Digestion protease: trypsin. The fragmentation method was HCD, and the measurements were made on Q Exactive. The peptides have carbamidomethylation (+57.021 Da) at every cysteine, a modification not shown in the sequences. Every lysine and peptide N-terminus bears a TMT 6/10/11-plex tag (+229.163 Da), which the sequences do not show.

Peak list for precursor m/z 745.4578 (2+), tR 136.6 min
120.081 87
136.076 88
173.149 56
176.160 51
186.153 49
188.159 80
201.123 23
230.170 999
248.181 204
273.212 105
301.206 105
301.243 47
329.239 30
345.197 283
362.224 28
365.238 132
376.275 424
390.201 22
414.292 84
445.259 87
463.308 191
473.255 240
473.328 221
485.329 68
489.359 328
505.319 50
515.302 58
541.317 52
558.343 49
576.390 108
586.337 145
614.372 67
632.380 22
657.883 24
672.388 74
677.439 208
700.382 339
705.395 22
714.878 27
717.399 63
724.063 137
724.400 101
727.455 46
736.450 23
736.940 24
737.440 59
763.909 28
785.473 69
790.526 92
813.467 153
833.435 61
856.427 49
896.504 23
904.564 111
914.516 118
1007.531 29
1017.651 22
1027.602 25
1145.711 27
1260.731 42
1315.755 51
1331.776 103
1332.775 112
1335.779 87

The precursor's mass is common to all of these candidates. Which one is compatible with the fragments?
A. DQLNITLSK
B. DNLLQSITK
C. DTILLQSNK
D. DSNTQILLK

DQLNITLSK, option A.

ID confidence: fairly high, 90%
Annotation: 230.17 is cleaved tag | 345.20 is b1+ | 376.28 is y1+ | 445.26 is a2+ | 463.31 is y2+ | 473.26 is b2+ | 558.34 is a3+ | 576.39 is y3+ | 586.34 is b3+ | 672.39 is a4+ | 677.44 is y4+ | 700.38 is b4+ | 736.45 is parent-H2O++ | 736.94 is parent-NH3++ | 785.47 is a5+ | 790.53 is y5+ | 813.47 is b5+ | 896.50 is b6-H2O+ | 904.56 is y6+ | 914.52 is b6+ | 1017.65 is y7+ | 1027.60 is b7+ | 1145.71 is y8+